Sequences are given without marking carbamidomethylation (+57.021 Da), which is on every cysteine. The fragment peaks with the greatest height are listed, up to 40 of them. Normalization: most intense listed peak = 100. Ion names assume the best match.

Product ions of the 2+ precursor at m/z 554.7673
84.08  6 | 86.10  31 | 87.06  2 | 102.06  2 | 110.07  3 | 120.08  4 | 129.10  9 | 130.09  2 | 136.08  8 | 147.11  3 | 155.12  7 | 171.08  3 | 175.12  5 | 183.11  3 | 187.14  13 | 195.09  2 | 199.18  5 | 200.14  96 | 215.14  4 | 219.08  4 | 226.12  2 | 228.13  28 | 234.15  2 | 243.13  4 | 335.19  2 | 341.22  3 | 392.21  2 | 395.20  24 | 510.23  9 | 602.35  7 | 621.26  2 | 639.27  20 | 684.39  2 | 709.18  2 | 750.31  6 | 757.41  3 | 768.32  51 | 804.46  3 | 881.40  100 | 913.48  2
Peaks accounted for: none
Hits: unassigned

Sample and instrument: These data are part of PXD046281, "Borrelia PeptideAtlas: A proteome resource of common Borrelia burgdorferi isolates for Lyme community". Source species: Borreliella burgdorferi.